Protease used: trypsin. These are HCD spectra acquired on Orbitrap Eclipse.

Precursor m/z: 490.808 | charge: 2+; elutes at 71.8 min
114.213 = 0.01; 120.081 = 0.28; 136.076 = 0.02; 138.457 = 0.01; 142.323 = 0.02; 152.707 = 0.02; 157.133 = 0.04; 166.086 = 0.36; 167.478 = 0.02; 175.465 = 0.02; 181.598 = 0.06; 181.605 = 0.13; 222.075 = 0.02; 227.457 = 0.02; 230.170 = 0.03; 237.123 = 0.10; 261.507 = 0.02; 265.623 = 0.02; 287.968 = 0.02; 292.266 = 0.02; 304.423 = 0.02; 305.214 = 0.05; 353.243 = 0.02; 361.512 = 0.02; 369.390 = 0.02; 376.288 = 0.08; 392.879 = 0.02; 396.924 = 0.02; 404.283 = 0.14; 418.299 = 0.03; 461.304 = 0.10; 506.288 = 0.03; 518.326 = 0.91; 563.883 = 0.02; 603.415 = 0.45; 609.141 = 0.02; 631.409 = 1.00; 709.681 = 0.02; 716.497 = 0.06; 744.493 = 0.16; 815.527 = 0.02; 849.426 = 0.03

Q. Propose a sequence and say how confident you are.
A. {"(tmtpro)-VGGLLAF": "98%"}

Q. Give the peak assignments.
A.
  120.081 immonium F
  166.086 y1
  237.123 y2
  305.214 cleaved tag
  376.288 a1
  404.283 b1
  461.304 b2
  518.326 b3
  603.415 a4
  631.409 b4
  716.497 a5
  744.493 b5
  815.527 b6